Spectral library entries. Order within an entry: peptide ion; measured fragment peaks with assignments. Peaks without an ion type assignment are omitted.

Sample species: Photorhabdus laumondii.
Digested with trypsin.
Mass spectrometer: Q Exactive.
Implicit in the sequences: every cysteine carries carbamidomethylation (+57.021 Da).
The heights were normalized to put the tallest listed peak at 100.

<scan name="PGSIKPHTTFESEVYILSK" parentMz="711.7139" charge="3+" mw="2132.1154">
<peak_list>
<p m_z="147.113" int="37" assignment="y1"/>
<p m_z="155.082" int="49" assignment="b2"/>
<p m_z="234.145" int="100" assignment="y2"/>
<p m_z="235.119" int="25" assignment="int. PH"/>
<p m_z="242.114" int="40" assignment="b3"/>
<p m_z="347.229" int="67" assignment="y3"/>
<p m_z="409.730" int="33" assignment="b8++"/>
<p m_z="451.250" int="33" assignment="b9-H2O++"/>
<p m_z="460.254" int="29" assignment="b9++"/>
<p m_z="460.314" int="29" assignment="y4"/>
<p m_z="483.294" int="22" assignment="b5"/>
<p m_z="533.788" int="24" assignment="b10++"/>
<p m_z="598.310" int="34" assignment="b11++"/>
<p m_z="623.378" int="41" assignment="y5"/>
<p m_z="697.344" int="30" assignment="b13-H2O++"/>
<p m_z="705.710" int="68" assignment="precursor-H2O+++"/>
<p m_z="717.405" int="26" assignment="b7"/>
<p m_z="722.447" int="26" assignment="y6"/>
<p m_z="755.882" int="89" assignment="b14++"/>
<p m_z="825.924" int="24" assignment="y14++"/>
<p m_z="837.414" int="69" assignment="b15++"/>
<p m_z="851.491" int="23" assignment="y7"/>
<p m_z="938.521" int="67" assignment="y8"/>
<p m_z="1018.542" int="56" assignment="y18++"/>
<p m_z="1214.632" int="44" assignment="y10"/>
<p m_z="1315.679" int="32" assignment="y11"/>
</peak_list>
</scan>
Assignment confidence: 99%

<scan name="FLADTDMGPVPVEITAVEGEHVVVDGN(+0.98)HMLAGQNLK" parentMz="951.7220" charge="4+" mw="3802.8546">
<peak_list>
<p m_z="261.160" int="51" assignment="b2"/>
<p m_z="326.171" int="40" assignment="int. PVE"/>
<p m_z="332.109" int="9" assignment="int. DTD"/>
<p m_z="332.197" int="14" assignment="b3"/>
<p m_z="403.146" int="15" assignment="int. ADTD"/>
<p m_z="439.256" int="15" assignment="int. PVEI"/>
<p m_z="447.224" int="15" assignment="b4"/>
<p m_z="559.320" int="12" assignment="y5"/>
<p m_z="592.301" int="12" assignment="y11++"/>
<p m_z="611.341" int="9" assignment="int. PVEITA"/>
<p m_z="630.358" int="15" assignment="y6"/>
<p m_z="663.301" int="19" assignment="b6"/>
<p m_z="743.444" int="14" assignment="y7"/>
<p m_z="794.336" int="12" assignment="b7"/>
<p m_z="833.346" int="9" assignment="b8-H2O"/>
<p m_z="851.359" int="16" assignment="b8"/>
<p m_z="874.482" int="16" assignment="y8"/>
<p m_z="919.807" int="75" assignment="y26+++"/>
<p m_z="959.979" int="18" assignment="y18++"/>
<p m_z="1011.542" int="20" assignment="y9"/>
<p m_z="1024.501" int="19" assignment="y19++"/>
<p m_z="1047.482" int="21" assignment="b10"/>
<p m_z="1074.036" int="20" assignment="y20++"/>
<p m_z="1109.553" int="21" assignment="y21++"/>
<p m_z="1160.078" int="38" assignment="y22++"/>
<p m_z="1183.593" int="23" assignment="y11"/>
<p m_z="1216.625" int="20" assignment="y23++"/>
<p m_z="1281.147" int="27" assignment="y24++"/>
<p m_z="1298.623" int="15" assignment="y12"/>
<p m_z="1370.198" int="13" assignment="y26-H2O++"/>
<p m_z="1379.204" int="100" assignment="y26++"/>
<p m_z="1397.692" int="13" assignment="y13"/>
<p m_z="1496.757" int="15" assignment="y14"/>
</peak_list>
</scan>
Assignment confidence: 98%

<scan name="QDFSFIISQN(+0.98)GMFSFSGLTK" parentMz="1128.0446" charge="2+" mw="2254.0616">
<peak_list>
<p m_z="244.093" int="33" assignment="b2"/>
<p m_z="391.161" int="29" assignment="b3"/>
<p m_z="418.266" int="14" assignment="y4"/>
<p m_z="460.182" int="24" assignment="b4-H2O"/>
<p m_z="461.168" int="19" assignment="b4-NH3"/>
<p m_z="478.195" int="17" assignment="b4"/>
<p m_z="505.300" int="21" assignment="y5"/>
<p m_z="607.252" int="25" assignment="b5-H2O"/>
<p m_z="608.240" int="20" assignment="b5-NH3"/>
<p m_z="625.258" int="18" assignment="b5"/>
<p m_z="652.367" int="15" assignment="y6"/>
<p m_z="710.348" int="14" assignment="a6"/>
<p m_z="720.334" int="17" assignment="b6-H2O"/>
<p m_z="721.322" int="17" assignment="b6-NH3"/>
<p m_z="738.345" int="20" assignment="b6"/>
<p m_z="739.404" int="28" assignment="y7"/>
<p m_z="886.467" int="19" assignment="y8"/>
<p m_z="1074.530" int="52" assignment="y10"/>
<p m_z="1189.558" int="64" assignment="y11"/>
<p m_z="1300.592" int="18" assignment="y12-NH3"/>
<p m_z="1317.608" int="15" assignment="y12"/>
<p m_z="1404.652" int="100" assignment="y13"/>
<p m_z="1517.734" int="72" assignment="y14"/>
<p m_z="1630.824" int="24" assignment="y15"/>
</peak_list>
</scan>
Assignment confidence: 99%

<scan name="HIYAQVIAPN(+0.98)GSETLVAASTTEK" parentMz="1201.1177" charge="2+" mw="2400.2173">
<peak_list>
<p m_z="223.155" int="35" assignment="a2"/>
<p m_z="251.150" int="40" assignment="b2"/>
<p m_z="363.166" int="5" assignment="int. YAQ"/>
<p m_z="377.203" int="5" assignment="y3"/>
<p m_z="396.203" int="14" assignment="b3-H2O"/>
<p m_z="414.213" int="18" assignment="b3"/>
<p m_z="462.235" int="6" assignment="int. YAQV"/>
<p m_z="478.250" int="6" assignment="y4"/>
<p m_z="485.251" int="20" assignment="b4"/>
<p m_z="565.283" int="13" assignment="y5"/>
<p m_z="585.317" int="5" assignment="a5"/>
<p m_z="613.310" int="38" assignment="b5"/>
<p m_z="636.320" int="12" assignment="y6"/>
<p m_z="684.383" int="16" assignment="a6"/>
<p m_z="707.357" int="23" assignment="y7"/>
<p m_z="712.378" int="67" assignment="b6"/>
<p m_z="797.463" int="9" assignment="a7"/>
<p m_z="806.426" int="9" assignment="y8"/>
<p m_z="825.462" int="56" assignment="b7"/>
<p m_z="868.505" int="7" assignment="a8"/>
<p m_z="896.499" int="80" assignment="b8"/>
<p m_z="1108.581" int="5" assignment="b10"/>
<p m_z="1293.655" int="30" assignment="y13"/>
<p m_z="1408.682" int="22" assignment="y14"/>
<p m_z="1487.723" int="12" assignment="y15-H2O"/>
<p m_z="1505.734" int="100" assignment="y15"/>
<p m_z="1558.762" int="5" assignment="y16-H2O"/>
<p m_z="1576.772" int="37" assignment="y16"/>
<p m_z="1689.857" int="30" assignment="y17"/>
<p m_z="1694.870" int="4" assignment="b16"/>
<p m_z="1788.923" int="11" assignment="y18"/>
<p m_z="2151.097" int="10" assignment="y21"/>
</peak_list>
</scan>
Assignment confidence: 99%